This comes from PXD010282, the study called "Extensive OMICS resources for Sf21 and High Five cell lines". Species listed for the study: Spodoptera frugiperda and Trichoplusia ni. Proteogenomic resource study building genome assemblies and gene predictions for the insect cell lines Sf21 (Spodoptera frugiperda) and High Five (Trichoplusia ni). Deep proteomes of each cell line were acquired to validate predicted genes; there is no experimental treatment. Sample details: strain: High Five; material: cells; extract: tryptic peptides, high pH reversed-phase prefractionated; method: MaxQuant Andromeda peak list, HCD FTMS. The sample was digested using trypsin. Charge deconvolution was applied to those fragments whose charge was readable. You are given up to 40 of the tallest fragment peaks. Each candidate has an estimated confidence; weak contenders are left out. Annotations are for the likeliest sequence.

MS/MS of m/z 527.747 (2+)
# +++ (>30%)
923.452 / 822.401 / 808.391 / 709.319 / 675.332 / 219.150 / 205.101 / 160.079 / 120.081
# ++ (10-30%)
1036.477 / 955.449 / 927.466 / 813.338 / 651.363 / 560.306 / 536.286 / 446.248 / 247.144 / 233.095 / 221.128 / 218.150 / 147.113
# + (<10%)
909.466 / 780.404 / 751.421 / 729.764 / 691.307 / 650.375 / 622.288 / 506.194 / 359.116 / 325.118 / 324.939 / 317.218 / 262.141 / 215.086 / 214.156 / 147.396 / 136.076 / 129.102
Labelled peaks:
Imm-F 120.081
y1-H2O 129.102
y1 147.113
a2 205.101
b2-H2O 215.086
y2 218.150
b2 233.095
y3 317.218
y5 560.306
y6 675.332
y7 822.401
y8 923.452
Putative peptide: MTFDNEVAK - very high, 99%
PTMs: none; Calculated mass: 1053.4801 Da; Matched intensity: 44%; Cleavages seen: 7 of 8; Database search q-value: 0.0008; Neutral mass: 1053.479 Da; Residues the ladder does not order: N5-E6